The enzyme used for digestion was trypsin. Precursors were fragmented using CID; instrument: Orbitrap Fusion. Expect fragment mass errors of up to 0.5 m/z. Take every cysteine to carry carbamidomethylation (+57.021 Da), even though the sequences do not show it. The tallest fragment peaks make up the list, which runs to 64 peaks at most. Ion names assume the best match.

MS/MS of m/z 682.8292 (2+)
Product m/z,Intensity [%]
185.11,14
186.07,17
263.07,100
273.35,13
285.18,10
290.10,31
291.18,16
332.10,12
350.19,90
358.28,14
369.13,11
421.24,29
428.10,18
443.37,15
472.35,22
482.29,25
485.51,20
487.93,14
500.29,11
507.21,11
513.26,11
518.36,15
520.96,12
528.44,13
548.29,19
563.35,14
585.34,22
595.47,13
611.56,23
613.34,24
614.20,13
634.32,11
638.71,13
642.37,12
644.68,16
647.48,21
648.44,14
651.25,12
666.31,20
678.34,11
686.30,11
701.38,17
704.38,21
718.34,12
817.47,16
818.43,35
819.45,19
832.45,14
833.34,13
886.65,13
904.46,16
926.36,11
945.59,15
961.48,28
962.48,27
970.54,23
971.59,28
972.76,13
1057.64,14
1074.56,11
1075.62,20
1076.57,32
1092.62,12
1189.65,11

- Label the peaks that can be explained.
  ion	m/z
y3 +NAS	291.18
y6 +SGI	548.29
y8 +GL	718.34
y11 +PLF	1075.62
b2 +EC	290.10
b4 +PL	500.29
b6 +FG	704.38
b7 +L	817.47
b8 +S	904.46
b9 +G	961.48
b10 +I	1074.56
y8-NH3	701.38
y11-H2O	1057.64
b3-H2O	369.13
b4-H2O	482.29
b6-H2O	686.30
a4	472.35

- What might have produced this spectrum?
  ECPLFGLSGINAS 0.99

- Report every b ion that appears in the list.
  b2, b4, b6, b7, b8, b9 and b10.